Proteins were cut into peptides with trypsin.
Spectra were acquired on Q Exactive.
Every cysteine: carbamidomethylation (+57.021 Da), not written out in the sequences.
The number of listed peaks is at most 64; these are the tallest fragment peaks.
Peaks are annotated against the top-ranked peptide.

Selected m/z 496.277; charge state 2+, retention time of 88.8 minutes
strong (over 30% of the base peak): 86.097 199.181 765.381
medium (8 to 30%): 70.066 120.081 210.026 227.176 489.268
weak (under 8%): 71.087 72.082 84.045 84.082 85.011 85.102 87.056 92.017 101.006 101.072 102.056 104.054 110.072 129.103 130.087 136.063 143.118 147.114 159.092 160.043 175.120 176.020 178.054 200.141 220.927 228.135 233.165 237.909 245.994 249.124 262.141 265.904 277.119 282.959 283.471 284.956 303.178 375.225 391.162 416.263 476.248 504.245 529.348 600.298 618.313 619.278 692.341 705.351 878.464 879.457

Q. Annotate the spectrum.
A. 147.11 [y1 +K]; 262.14 [y2 +D]; 375.23 [y3 +L]; 489.27 [y4 +N]; 618.31 [y5 +E]; 765.38 [y6 +F]; 878.46 [y7 +L]; 227.18 [b2 +LL]; 129.10 [y1-H2O]; 130.09 [y1-NH3]; 199.18 [a2]; 200.14 [NL-CO internal]; 228.14 [NL internal]; 249.12 [FE-CO internal]; 277.12 [FE internal]; 391.16 [FEN internal]; 504.25 [LFEN internal]; 84.05 [immonium E-H2O]; 84.08 [immonium K-NH3]; 86.10 [immonium L/I]; 87.06 [immonium N]; 102.06 [immonium E]; 120.08 [immonium F]

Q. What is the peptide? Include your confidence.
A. LLFENLDK
Conf.: 99%
Other possibilities: n/a

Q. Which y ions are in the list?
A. y1, y2, y3, y4, y5, y6 and y7.

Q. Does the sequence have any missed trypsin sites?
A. The peptide contains none.